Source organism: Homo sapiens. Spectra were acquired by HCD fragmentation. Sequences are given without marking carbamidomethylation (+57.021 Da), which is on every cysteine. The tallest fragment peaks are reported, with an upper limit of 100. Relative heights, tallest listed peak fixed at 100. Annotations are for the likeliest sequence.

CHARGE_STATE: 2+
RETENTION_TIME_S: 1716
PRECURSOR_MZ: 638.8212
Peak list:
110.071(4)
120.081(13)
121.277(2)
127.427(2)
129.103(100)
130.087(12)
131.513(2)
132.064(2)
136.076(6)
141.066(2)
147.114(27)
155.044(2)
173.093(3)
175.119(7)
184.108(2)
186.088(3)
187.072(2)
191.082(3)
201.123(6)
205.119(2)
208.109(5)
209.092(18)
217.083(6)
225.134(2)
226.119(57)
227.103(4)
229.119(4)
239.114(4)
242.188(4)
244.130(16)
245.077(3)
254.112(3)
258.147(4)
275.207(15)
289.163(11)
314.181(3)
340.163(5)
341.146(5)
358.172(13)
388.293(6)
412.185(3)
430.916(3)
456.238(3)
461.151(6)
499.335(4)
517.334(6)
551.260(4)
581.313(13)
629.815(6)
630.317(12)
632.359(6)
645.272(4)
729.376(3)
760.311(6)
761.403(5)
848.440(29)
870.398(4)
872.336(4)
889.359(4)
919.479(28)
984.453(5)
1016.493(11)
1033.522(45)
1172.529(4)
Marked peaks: 147.114 = y1 +K, 275.207 = y2 +K, 388.293 = y3 +I, 517.334 = y4 +E, 632.359 = y5 +D, 761.403 = y6 +E, 848.440 = y7 +S, 919.479 = y8 +A, 1033.522 = y9 +N, 581.313 = y10 2+ +K, 244.130 = b2 +DK, 358.172 = b3 +N, 645.272 = b6 +ASE, 760.311 = b7 +D, 889.359 = b8 +E, 129.103 = y1-H2O, 130.087 = y1-NH3, 1016.493 = y9-NH3, 226.119 = b2-H2O, 227.103 = b2-NH3, 340.163 = b3-H2O, 341.146 = b3-NH3, 412.185 = b4-NH3, 872.336 = b8-NH3, 629.815 = parent-H2O 2+, 630.317 = parent-NH3 2+, 186.088 = internal-NA, 217.083 = internal-SE, 242.188 = internal-IK, 245.077 = internal-ED, 314.181 = internal-KNA, 461.151 = internal-SEDE
ID: DKNASEDEIKK [99%]
Modifications: none | Molecular formula: C52H89N15O22 | Theoretical neutral mass: 1275.6307 Da | Backbone bonds with an ion: 10 of 10 | Precursor neutral mass: 1275.628 Da | Order not shown by the fragments: none